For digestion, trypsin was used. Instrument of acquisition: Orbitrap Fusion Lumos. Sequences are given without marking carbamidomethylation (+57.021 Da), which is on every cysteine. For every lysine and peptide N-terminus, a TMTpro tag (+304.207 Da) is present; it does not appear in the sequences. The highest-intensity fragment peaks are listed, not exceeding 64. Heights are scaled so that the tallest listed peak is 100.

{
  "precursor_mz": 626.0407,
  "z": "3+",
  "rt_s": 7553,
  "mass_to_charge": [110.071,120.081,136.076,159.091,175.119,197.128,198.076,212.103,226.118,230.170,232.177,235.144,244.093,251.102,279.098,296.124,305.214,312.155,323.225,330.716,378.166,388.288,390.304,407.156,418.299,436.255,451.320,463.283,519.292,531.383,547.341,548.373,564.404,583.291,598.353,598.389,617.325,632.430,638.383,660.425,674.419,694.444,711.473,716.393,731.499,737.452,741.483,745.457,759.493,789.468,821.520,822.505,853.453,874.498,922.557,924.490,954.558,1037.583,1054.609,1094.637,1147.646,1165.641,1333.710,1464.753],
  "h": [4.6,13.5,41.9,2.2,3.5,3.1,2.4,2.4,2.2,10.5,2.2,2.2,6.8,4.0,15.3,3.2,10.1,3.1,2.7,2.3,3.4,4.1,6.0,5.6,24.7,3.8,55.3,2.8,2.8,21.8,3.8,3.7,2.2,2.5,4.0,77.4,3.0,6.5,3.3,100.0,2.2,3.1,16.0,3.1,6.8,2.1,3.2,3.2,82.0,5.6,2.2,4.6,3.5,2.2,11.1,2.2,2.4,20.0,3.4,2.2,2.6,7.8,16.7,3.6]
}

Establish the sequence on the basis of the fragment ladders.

The neutral mass is 1875.100 Da for the 3+ precursor at m/z 626.0407.

y series, reading in from the C-terminus, initial value water plus a proton (19.018):
y1 451.320: +432.302 = K(+304.21)
y2 598.389: +147.069 = F
y3 711.473: +113.084 = L/I
y5 954.558: +243.085 = a gap that may be D + Q, or E + N, or G + W (this step gives no order)
From: last y ion; to: whole peptide (MH+); difference: 921.55 = a gap that this step does not resolve

b-ion series, N-terminus onward, starting at 1.007 (a proton):
b1 418.299: +417.292 = L/I with the terminal +304.21
b2 531.383: +113.084 = L/I
b3 660.425: +129.042 = E
b4 759.493: +99.068 = V
b5 922.557: +163.064 = Y
b6 1037.583: +115.026 = D
b7 1165.641: +128.058 = Q
Delta mass, final b ion to full peptide (MH+ minus water): 692.46 = a gap that this step does not resolve

The matching sequence is LLEVYDQLFK, which has a calculated mass of 1875.100 Da. The masses do not tell L from I, so that choice is not read from the ladders.

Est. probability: 99%
Fragment ions:
m/z 120.081: imm(F)
m/z 136.076: imm(Y)
m/z 244.093: internal DQ
m/z 251.102: internal YD-CO
m/z 279.098: internal YD
m/z 305.214: intact tag
m/z 378.166: internal VYD
m/z 390.304: a1
m/z 407.156: internal YDQ
m/z 418.299: b1
m/z 451.320: y1
m/z 531.383: b2
m/z 598.389: y2
m/z 632.430: a3
m/z 660.425: b3
m/z 694.444: y3-NH3
m/z 711.473: y3
m/z 731.499: a4
m/z 741.483: b4-H2O
m/z 759.493: b4
m/z 821.520: y4-H2O
m/z 822.505: y4-NH3
m/z 922.557: b5
m/z 954.558: y5
m/z 1037.583: b6
m/z 1165.641: b7